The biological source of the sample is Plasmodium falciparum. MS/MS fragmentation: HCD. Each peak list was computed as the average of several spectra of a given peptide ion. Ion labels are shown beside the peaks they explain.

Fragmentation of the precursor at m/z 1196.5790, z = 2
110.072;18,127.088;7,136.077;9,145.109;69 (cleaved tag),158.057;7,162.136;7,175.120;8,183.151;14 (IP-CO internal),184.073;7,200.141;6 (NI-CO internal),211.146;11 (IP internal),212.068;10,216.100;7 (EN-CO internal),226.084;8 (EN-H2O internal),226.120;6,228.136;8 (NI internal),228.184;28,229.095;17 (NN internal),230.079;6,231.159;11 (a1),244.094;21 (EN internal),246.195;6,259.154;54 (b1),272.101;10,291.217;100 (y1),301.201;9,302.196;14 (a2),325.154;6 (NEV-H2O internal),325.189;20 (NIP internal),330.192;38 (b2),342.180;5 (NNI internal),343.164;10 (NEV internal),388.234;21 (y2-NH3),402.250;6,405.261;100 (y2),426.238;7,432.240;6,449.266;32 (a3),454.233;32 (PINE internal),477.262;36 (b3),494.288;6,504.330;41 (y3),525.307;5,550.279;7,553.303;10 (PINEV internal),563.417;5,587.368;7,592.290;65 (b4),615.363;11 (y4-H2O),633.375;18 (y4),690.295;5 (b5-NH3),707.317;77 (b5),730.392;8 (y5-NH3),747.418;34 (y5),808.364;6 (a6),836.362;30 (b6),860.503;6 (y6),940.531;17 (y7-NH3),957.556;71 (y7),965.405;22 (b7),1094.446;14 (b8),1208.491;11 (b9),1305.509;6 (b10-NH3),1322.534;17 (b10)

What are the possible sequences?
[+144.1021]-NAFDDEEENNIPINEVNK[+144.1021]
Posterior probability: 0.99